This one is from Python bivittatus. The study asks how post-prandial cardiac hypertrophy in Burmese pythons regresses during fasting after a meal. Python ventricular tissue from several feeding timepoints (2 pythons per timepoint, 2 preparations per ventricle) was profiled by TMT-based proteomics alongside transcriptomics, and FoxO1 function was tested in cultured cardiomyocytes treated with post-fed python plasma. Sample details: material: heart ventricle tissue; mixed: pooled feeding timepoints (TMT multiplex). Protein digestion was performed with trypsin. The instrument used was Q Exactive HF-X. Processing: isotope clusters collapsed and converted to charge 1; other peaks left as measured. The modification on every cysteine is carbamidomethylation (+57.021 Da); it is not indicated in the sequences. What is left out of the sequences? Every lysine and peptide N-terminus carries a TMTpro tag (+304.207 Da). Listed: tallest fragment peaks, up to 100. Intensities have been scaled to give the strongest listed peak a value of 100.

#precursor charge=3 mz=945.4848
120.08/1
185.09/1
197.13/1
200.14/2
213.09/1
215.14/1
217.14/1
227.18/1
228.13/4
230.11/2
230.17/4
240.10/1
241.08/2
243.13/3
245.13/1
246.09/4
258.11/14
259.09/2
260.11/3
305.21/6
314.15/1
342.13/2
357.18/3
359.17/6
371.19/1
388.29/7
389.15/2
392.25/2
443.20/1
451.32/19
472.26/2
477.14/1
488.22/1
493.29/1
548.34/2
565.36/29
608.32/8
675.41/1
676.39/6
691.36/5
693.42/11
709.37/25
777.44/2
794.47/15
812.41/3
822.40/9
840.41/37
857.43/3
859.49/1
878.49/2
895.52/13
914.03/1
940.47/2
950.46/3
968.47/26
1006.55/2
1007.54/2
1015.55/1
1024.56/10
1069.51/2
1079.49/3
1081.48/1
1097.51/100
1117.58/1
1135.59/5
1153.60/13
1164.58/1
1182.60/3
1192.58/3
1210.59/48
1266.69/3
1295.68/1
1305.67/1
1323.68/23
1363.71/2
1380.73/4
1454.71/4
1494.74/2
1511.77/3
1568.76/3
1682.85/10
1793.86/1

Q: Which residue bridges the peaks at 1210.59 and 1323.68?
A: The gap comes to 113.09. The residue that fits is leucine or isoleucine (L/I), residue mass 113.08.

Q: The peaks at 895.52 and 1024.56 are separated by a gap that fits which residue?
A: The gap is 129.04, which matches glutamate (E), residue mass 129.04.

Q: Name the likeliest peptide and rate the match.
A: STDTMQEIIMNLEETTQNK - secure

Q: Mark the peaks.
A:
200.14 int NL-CO
215.14 int EI-CO
217.14 int IM-CO
227.18 int II
228.13 int NL
230.11 int TQ
240.10 int QE-H2O
241.08 int EE-H2O
243.13 int EI
245.13 int IM
246.09 int MN
258.11 int QE
259.09 int EE
260.11 int MQ
305.21 whole tag
357.18 int NLE
359.17 int IMN
371.19 int QEI
389.15 int MQE
392.25 b1
451.32 y1
472.26 int IIMN
488.22 int MNLE
493.29 b2
548.34 y2-NH3
565.36 y2
608.32 b3
675.41 y3-H2O
676.39 y3-NH3
691.36 b4-H2O
693.42 y3
709.37 b4
777.44 y4-NH3
794.47 y4
812.41 a5
822.40 b5-H2O
840.41 b5
878.49 y5-NH3
895.52 y5
940.47 a6
950.46 b6-H2O
968.47 b6
1006.55 y6-H2O
1007.54 y6-NH3
1024.56 y6
1069.51 a7
1079.49 b7-H2O
1097.51 b7
1135.59 y7-H2O
1153.60 y7
1182.60 a8
1192.58 b8-H2O
1210.59 b8
1266.69 y8
1295.68 a9
1305.67 b9-H2O
1323.68 b9
1363.71 y9-NH3
1380.73 y9
1454.71 b10
1494.74 y10-NH3
1511.77 y10
1568.76 b11
1793.86 b13-NH3

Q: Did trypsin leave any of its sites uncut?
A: No site was missed.

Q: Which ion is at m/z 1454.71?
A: mz=1454.71; ion=b10; description=the first 10 residues (STDTMQEIIM), charge 1+